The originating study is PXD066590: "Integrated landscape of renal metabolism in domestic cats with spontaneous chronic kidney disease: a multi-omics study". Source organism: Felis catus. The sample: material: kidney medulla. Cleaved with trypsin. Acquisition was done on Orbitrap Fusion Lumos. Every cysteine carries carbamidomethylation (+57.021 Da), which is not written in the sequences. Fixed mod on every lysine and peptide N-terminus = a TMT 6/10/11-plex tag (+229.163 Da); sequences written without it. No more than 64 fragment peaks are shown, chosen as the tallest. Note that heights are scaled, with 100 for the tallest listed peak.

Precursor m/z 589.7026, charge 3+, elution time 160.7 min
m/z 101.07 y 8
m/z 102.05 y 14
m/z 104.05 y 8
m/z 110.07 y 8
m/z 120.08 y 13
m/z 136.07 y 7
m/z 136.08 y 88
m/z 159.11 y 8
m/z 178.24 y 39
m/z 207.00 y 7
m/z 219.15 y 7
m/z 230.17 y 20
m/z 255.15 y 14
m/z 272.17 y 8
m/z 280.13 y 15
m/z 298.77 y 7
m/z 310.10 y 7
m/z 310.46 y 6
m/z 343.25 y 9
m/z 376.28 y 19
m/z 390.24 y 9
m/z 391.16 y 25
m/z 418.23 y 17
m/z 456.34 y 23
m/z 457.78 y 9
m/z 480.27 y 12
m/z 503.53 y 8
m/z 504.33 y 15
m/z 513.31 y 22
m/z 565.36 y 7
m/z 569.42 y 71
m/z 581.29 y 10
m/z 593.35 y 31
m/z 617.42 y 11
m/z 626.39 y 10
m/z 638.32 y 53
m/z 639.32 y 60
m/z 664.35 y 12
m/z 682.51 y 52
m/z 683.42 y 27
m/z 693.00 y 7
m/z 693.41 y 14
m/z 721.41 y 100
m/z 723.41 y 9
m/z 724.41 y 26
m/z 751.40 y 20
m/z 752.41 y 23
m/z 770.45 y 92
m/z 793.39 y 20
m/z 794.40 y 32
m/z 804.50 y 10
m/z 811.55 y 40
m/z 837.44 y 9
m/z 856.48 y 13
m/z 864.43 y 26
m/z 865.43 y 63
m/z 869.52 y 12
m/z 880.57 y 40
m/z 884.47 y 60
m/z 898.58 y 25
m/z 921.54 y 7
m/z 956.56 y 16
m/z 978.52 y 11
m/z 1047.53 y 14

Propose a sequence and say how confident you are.
LLLLESVSGLLQPR (confidence 0.99)

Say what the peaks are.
[(770.45, "y7"), (569.42, "b3"), (682.51, "b4"), (811.55, "b5"), (880.57, "b6-H2O"), (683.42, "y6"), (898.58, "b6"), (456.34, "b2"), (513.31, "y4"), (230.17, "tag ion"), (956.56, "y9"), (255.15, "y2-NH3"), (102.05, "imm. E"), (869.52, "y8"), (626.39, "y5"), (343.25, "b1"), (272.17, "y2"), (101.07, "imm. Q")]